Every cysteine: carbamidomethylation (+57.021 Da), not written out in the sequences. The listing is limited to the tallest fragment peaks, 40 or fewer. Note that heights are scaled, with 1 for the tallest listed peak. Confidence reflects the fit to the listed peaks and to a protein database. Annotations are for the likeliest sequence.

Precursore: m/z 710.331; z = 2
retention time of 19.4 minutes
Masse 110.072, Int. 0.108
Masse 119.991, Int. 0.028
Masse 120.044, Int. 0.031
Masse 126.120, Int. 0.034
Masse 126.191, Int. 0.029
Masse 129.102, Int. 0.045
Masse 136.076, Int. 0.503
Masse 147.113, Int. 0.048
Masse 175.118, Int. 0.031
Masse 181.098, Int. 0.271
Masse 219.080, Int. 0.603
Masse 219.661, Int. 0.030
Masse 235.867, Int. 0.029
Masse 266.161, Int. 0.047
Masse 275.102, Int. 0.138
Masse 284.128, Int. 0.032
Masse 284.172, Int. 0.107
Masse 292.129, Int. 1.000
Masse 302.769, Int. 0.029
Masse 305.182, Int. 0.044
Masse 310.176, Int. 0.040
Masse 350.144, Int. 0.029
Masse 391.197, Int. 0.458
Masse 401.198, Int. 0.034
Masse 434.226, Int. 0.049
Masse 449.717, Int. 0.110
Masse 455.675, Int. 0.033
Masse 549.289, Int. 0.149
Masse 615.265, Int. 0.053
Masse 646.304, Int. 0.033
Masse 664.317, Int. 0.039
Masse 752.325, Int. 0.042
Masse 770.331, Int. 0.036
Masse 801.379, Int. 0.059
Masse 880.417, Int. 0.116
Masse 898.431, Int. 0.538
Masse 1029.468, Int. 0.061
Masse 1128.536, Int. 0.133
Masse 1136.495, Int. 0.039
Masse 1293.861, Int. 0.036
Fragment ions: 147.113 -> y(1) +K, 284.172 -> y(2) +H, 549.289 -> y(4) +HQ, 664.317 -> y(5) +D, 801.379 -> y(6) +H, 898.431 -> y(7) +P, 449.717 -> y(7)^2, 1029.468 -> y(8) +M, 1128.536 -> y(9) +V, 292.129 -> b(2) +YQ, 391.197 -> b(3) +V, 1136.495 -> b(9), 129.102 -> y(1)-H2O, 266.161 -> y(2)-H2O, 646.304 -> y(5)-H2O, 880.417 -> y(7)-H2O, 275.102 -> b(2)-NH3, 350.144 -> int PHD, 615.265 -> int PHDHQ, 752.325 -> int PHDHQH, 110.072 -> imm. H, 136.076 -> imm. Y
What it could be:
1. YQVMPHDHQHK (confidence 0.99)
PTMs: none; Bond coverage: 8 of 10; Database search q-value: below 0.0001; Protein match: Multifunctional fusion protein (P5CDh1, Q8T3P0); Location: 89-99; Neutral mass: 1418.647 Da; Residues whose order the peaks leave open: Y1-Q2, H8-Q9

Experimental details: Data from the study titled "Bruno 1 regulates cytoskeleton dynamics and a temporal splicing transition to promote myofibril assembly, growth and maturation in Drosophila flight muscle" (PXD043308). Material from Drosophila melanogaster was analysed. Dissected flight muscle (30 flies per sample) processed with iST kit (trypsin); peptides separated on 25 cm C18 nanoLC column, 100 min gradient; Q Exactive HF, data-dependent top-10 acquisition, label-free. Sample conditions: material: flight muscle. Proteins were digested with trypsin. Recorded with HCD fragmentation (instrument: Q Exactive HF).